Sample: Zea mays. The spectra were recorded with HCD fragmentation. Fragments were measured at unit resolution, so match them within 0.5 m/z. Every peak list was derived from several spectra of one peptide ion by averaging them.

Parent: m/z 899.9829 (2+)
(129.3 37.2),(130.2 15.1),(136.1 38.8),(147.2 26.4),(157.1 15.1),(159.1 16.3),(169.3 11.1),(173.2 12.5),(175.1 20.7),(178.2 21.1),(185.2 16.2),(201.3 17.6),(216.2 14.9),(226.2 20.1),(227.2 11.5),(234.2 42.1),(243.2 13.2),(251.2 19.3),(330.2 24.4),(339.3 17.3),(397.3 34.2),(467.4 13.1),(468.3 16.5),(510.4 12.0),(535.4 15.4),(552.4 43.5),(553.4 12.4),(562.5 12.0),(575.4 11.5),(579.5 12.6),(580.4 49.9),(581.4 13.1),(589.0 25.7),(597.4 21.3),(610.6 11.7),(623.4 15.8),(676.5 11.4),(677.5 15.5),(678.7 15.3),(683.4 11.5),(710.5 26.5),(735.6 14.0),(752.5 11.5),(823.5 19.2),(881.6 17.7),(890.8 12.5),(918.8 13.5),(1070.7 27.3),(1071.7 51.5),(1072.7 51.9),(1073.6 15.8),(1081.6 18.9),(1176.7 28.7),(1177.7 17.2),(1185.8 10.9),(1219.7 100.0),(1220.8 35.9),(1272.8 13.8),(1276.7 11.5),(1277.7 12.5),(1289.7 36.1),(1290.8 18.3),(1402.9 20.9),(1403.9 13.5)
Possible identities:
#1 LTDLHPQIEELLYSK - 99%
Modified residues: none
Matched intensity: 49%
Peak annotations:
(129.3 37.2) = unassigned,(130.2 15.1) = unassigned,(136.1 38.8) = imm(Y),(147.2 26.4) = y1,(157.1 15.1) = unassigned,(159.1 16.3) = unassigned,(169.3 11.1) = unassigned,(173.2 12.5) = unassigned,(175.1 20.7) = unassigned,(178.2 21.1) = unassigned,(185.2 16.2) = unassigned,(201.3 17.6) = unassigned,(216.2 14.9) = y2-H2O,(226.2 20.1) = unassigned,(227.2 11.5) = unassigned,(234.2 42.1) = y2,(243.2 13.2) = unassigned,(251.2 19.3) = unassigned,(330.2 24.4) = b3,(339.3 17.3) = unassigned,(397.3 34.2) = y3,(467.4 13.1) = unassigned,(468.3 16.5) = unassigned,(510.4 12.0) = y4,(535.4 15.4) = unassigned,(552.4 43.5) = a5,(553.4 12.4) = unassigned,(562.5 12.0) = unassigned,(575.4 11.5) = unassigned,(579.5 12.6) = unassigned,(580.4 49.9) = b5,(581.4 13.1) = b5 M+1,(589.0 25.7) = b10^2,(597.4 21.3) = unassigned,(610.6 11.7) = y10^2,(623.4 15.8) = y5,(676.5 11.4) = unassigned,(677.5 15.5) = b6,(678.7 15.3) = unassigned,(683.4 11.5) = unassigned,(710.5 26.5) = unassigned,(735.6 14.0) = y12^2,(752.5 11.5) = y6,(823.5 19.2) = unassigned,(881.6 17.7) = y7,(890.8 12.5) = unassigned,(918.8 13.5) = unassigned,(1070.7 27.3) = unassigned,(1071.7 51.5) = unassigned,(1072.7 51.9) = unassigned,(1073.6 15.8) = unassigned,(1081.6 18.9) = unassigned,(1176.7 28.7) = b10,(1177.7 17.2) = b10 M+1,(1185.8 10.9) = unassigned,(1219.7 100.0) = y10,(1220.8 35.9) = y10 M+1,(1272.8 13.8) = unassigned,(1276.7 11.5) = unassigned,(1277.7 12.5) = unassigned,(1289.7 36.1) = b11,(1290.8 18.3) = b11 M+1,(1402.9 20.9) = b12,(1403.9 13.5) = b12 M+1